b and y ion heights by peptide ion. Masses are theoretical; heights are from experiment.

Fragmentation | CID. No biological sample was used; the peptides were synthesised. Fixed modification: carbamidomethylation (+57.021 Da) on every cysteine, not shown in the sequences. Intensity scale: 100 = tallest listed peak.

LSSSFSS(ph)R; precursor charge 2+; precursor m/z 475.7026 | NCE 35
175.119 [5%] "y1", 201.123 [42%] "b2"
288.155 [4%] "b3", 332.129 [4%] "y5²⁺"
342.117 [4%] "y2", 375.187 [5%] "b4"
375.645 [61%] "y6²⁺", 419.161 [8%] "y7²⁺"
429.149 [19%] "y3", 522.256 [7%] "b5"
576.218 [24%] "y4", 609.288 [1%] "b6"
663.250 [25%] "y5", 750.282 [100%] "y6"
837.314 [16%] "y7"

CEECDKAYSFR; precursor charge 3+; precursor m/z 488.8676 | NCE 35
175.119 [2%] "y1", 286.645 [4%] "y4²⁺"
290.081 [13%] "b2", 322.187 [9%] "y2"
386.211 [11%] "y6²⁺", 409.219 [42%] "y3"
411.641 [2%] "b6²⁺", 419.123 [8%] "b3"
443.725 [8%] "y7²⁺", 447.160 [13%] "b7²⁺"
523.740 [30%] "y8²⁺", 528.692 [2%] "b8²⁺"
572.283 [48%] "y4", 579.154 [39%] "b4"
588.261 [100%] "y9²⁺", 643.320 [38%] "y5"
652.782 [24%] "y10²⁺", 694.181 [11%] "b5"
771.415 [1%] "y6", 822.276 [5%] "b6"
893.313 [3%] "b7"

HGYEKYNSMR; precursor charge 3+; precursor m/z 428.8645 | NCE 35
175.119 [4%] "y1", 195.088 [10%] "b2"
197.099 [2%] "y3²⁺", 244.100 [3%] "b4²⁺"
306.159 [5%] "y2", 308.148 [2%] "b5²⁺"
335.652 [13%] "y5²⁺", 358.151 [10%] "b3"
389.680 [31%] "b6²⁺", 393.191 [40%] "y3"
399.700 [15%] "y6²⁺", 446.701 [2%] "b7²⁺"
464.221 [5%] "y7²⁺", 487.194 [19%] "b4"
490.217 [7%] "b8²⁺", 507.234 [48%] "y4"
545.753 [27%] "y8²⁺", 555.737 [3%] "b9²⁺"
574.264 [100%] "y9²⁺", 615.289 [20%] "b5"
670.298 [24%] "y5", 798.393 [2%] "y6"

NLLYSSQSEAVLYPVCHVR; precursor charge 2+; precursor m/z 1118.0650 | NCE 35
341.218 [1%] "b3", 411.246 [1%] "y3"
571.277 [5%] "y4", 670.345 [2%] "y5"
767.398 [100%] "y6", 806.404 [2%] "b7"
866.428 [3%] "y15²⁺", 893.436 [2%] "b8"
930.461 [49%] "y7", 947.959 [6%] "y16²⁺"
1004.501 [8%] "y17²⁺", 1022.479 [3%] "b9"
1043.546 [38%] "y8", 1061.043 [2%] "y18²⁺"
1093.516 [5%] "b10", 1142.614 [13%] "y9"
1192.584 [10%] "b11", 1213.651 [13%] "y10"
1305.668 [11%] "b12", 1342.694 [5%] "y11"
1429.726 [9%] "y12", 1468.732 [11%] "b13"
1557.784 [2%] "y13", 1644.816 [4%] "y14"
1731.848 [5%] "y15", 1894.912 [2%] "y16"

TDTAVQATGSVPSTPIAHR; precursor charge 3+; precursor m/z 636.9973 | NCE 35
217.082 [7%] "b2", 297.180 [3%] "y5²⁺"
312.178 [2%] "y2", 318.130 [5%] "b3"
383.215 [2%] "y3", 389.167 [8%] "b4"
391.219 [1%] "y7²⁺", 439.746 [31%] "y8²⁺"
488.235 [19%] "b5", 489.280 [14%] "y9²⁺"
532.796 [6%] "y10²⁺", 561.307 [16%] "y11²⁺"
593.352 [15%] "y5", 611.831 [41%] "y12²⁺"
616.294 [26%] "b6", 647.349 [11%] "y13²⁺"
687.331 [6%] "b7", 694.399 [5%] "y6"
711.378 [100%] "y14²⁺", 760.913 [77%] "y15²⁺"
781.432 [3%] "y7", 788.378 [8%] "b8"
796.431 [34%] "y16²⁺", 845.400 [2%] "b9"
846.955 [79%] "y17²⁺", 867.936 [2%] "b18²⁺"
878.484 [34%] "y8", 904.469 [5%] "y18²⁺"
932.432 [2%] "b10", 977.553 [1%] "y9"
1031.500 [4%] "b11"

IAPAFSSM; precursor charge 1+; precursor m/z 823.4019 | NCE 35
471.191 [3%] "y4", 500.287 [9%] "b5"
587.319 [8%] "b6", 639.281 [100%] "y6"
674.351 [8%] "b7", 710.318 [1%] "y7"

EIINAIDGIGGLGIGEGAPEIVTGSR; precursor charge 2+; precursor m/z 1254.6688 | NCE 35
420.220 [11%] "y4", 470.261 [1%] "b4"
519.289 [11%] "y5", 541.298 [5%] "b5"
632.373 [10%] "y6", 654.382 [5%] "b6"
761.415 [1%] "y7", 769.409 [6%] "b7"
826.430 [11%] "b8", 841.957 [2%] "y18²⁺"
858.468 [100%] "y8", 870.468 [1%] "y19²⁺"
929.505 [12%] "y9", 939.515 [17%] "b9"
986.527 [37%] "y10", 996.536 [6%] "b10"
1020.042 [2%] "y22²⁺", 1053.557 [8%] "b11"
1077.063 [3%] "y23²⁺", 1115.569 [12%] "y11"
1133.605 [4%] "y24²⁺", 1166.642 [20%] "b12"
1172.591 [88%] "y12", 1223.663 [10%] "b13"
1285.675 [13%] "y13", 1336.747 [20%] "b14"
1342.696 [72%] "y14", 1393.769 [3%] "b15"
1455.780 [10%] "y15", 1512.802 [25%] "y16"
1522.811 [8%] "b16", 1569.823 [80%] "y17"
1579.833 [3%] "b17", 1650.870 [28%] "b18"
1682.907 [4%] "y18", 1739.929 [19%] "y19"
1854.956 [15%] "y20", 1876.965 [1%] "b20"
1968.040 [3%] "y21", 1990.049 [4%] "b21"